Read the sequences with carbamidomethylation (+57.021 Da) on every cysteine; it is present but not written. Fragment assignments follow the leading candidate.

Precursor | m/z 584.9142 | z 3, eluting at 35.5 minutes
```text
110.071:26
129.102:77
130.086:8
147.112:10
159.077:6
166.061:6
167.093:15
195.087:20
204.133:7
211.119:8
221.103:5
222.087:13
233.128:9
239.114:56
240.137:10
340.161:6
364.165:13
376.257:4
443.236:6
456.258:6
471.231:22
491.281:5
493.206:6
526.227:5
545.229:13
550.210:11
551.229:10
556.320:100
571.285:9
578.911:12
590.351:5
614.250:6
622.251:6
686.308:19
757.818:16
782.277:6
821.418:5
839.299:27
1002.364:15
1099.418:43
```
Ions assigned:
147.112 y1 +K
204.133 y2 +G
364.165 y3 +C
493.206 y4 +E
622.251 y5 +E
782.277 y6 +C
839.299 y7 +G
1002.364 y8 +Y
1099.418 y9 +P
550.210 y9 2+
757.818 y13 2+
551.229 y14 3+ +H
239.114 b2 +TH
340.161 b3 +T
526.227 b5 +GE
129.102 y1-H2O
130.086 y1-NH3
221.103 b2-H2O
211.119 a2
578.911 prec-H2O 3+
159.077 TG internal
110.071 immonium H
Proposed peptide: THTGEKPYGCEECGK
Reliability: very strong, 99%
Mass error: -2.0 ppm
Bond coverage: 13 of 14
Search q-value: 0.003
From protein: Zinc finger protein 41 (Zfp41, Q02526)
Organism: Mus musculus
Measured neutral mass: 1751.721 Da
Probable second peptide in the scan: RVAEDDEDDDVDTKK/3 at m/z 583.93, with y3 376.257, b4 456.258, y4 491.281, b5 571.285, y5 590.351, b6 686.308

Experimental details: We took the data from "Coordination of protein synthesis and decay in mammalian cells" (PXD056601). The analysed material came from Mus musculus. For digestion, trypsin was used. The instrument in this experiment was Orbitrap Exploris 480; ions were fragmented by HCD.